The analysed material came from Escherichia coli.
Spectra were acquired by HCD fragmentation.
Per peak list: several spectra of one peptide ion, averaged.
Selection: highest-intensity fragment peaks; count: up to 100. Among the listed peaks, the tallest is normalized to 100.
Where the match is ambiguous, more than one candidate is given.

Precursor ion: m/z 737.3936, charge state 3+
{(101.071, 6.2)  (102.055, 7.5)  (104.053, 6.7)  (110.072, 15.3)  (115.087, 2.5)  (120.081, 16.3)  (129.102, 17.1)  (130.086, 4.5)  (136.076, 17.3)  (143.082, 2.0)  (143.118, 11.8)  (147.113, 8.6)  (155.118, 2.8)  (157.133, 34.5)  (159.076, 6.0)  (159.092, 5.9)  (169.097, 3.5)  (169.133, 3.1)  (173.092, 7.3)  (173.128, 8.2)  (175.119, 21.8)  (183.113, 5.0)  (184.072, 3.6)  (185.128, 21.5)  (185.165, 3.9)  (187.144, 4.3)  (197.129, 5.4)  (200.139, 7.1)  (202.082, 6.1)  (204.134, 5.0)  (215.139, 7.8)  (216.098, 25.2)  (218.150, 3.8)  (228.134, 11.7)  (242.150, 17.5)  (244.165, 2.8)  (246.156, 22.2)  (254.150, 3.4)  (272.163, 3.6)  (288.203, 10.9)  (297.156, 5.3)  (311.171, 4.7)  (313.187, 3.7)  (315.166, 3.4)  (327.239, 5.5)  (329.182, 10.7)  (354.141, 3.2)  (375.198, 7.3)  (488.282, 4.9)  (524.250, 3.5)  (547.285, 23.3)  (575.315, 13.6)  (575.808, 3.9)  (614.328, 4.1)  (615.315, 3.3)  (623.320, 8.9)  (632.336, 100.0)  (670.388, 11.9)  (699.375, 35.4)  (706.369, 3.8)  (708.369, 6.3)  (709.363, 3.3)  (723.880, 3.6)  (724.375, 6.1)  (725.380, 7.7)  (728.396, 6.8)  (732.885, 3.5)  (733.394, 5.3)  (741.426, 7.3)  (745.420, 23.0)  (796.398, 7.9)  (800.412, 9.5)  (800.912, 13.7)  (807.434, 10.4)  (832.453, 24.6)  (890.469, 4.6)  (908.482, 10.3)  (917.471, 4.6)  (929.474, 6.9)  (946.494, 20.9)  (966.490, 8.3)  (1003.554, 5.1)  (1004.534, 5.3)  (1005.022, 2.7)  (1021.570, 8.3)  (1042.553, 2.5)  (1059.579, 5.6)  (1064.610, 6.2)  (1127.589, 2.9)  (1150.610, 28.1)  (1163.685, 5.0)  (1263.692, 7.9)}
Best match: ALGISEHVTLELN(deam)SIGSLEAR [98%]
PTMs: deamidation on N13 | Monoisotopic mass: 2209.1590 Da | Matched intensity: 50% | Backbone bonds with an ion: 16 of 20 | Protein match: Histidine--tRNA ligase (hisS, P60906) | Position in protein: 154-174 | Taxon: Escherichia coli
What each peak is: {"immonium E": 102.055, "immonium H": 110.072, "a_2+": 157.133, "y_1+": 175.119, "b_2+": 185.128, "internal TL-CO": 187.144, "internal TL-H2O": 197.129, "internal TL": 215.139, "b_3+": 242.150, "y_2+": 246.156, "internal SEH": 354.141, "y_3+": 375.198, "y_4+": 488.282, "y_5+": 575.315, "b_11++": 575.808, "y_6-H2O+": 614.328, "y_6-NH3+": 615.315, "y_6+": 632.336, "b_7+": 708.369, "b_7+ isotope": 709.363, "b_14-H2O++": 724.375, "y_7-NH3+": 728.396, "y_7+": 745.420, "b_8+": 807.434, "y_8+": 832.453, "b_9-H2O+": 890.469, "b_9+": 908.482, "y_9-H2O+": 929.474, "b_10-H2O+": 1003.554, "y_19-NH3++": 1005.022, "b_10+": 1021.570, "y_10-H2O+": 1042.553, "b_11+": 1150.610, "b_12+": 1263.692}